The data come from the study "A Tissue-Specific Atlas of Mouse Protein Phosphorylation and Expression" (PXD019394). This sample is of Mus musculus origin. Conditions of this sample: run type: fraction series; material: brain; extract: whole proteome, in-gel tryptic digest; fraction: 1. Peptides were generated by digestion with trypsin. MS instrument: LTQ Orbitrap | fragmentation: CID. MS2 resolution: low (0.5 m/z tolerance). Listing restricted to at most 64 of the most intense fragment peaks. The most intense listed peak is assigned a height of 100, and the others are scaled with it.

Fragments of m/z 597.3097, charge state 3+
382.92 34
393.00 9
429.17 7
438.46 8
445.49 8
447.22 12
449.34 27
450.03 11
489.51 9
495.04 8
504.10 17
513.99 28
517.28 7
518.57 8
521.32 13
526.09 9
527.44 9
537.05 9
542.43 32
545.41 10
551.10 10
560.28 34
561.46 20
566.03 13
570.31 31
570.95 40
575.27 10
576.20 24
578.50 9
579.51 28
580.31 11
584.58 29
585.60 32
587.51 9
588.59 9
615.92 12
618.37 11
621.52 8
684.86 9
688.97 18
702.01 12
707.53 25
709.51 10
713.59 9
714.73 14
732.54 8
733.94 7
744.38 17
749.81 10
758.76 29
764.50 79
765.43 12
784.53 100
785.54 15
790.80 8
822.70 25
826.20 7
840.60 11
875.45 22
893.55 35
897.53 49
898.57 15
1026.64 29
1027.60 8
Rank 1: VPLQGFAALEGM[+15.9949]N[+0.9840]GIQK
Confidence: very likely, 95%
Modified residues: oxidation on M12 and deamidation on N13; Chemical formula: C79H128N20O25S; Precursor mass error: -0.4 ppm; Matched intensity: 56%; Backbone bonds with an ion: 10 of 16; Protein match: E3 ubiquitin-protein ligase HUWE1 (Huwe1, Q7TMY8); Taxon: Mus musculus; Measured neutral mass: 1788.907 Da
Peak identities:
y(4)+ 445.49
y(5)+ 560.28
y(6)+ 707.53
y(7)+ 764.50
y(7)++ 382.92
y(8)+ 893.55
y(8)++ 447.22
y(9)++ 504.10
b(7)+ 713.59
b(8)+ 784.53
b(8)++ 393.00
b(9)+ 897.53
b(9)++ 449.34
b(10)+ 1026.64
b(10)++ 513.99
b(12)++ 615.92
b(14)++ 702.01
b(15)++ 758.76
b(16)++ 822.70
y(9)-H2O++ 495.04
b(4)+ or y(8)-H2O++ 438.46
b(11)++ or y(5)-H2O+ 542.43
y(7)+ isotope 765.43
b(8)+ isotope 785.54
b(9)+ isotope 898.57
b(10)+ isotope 1027.60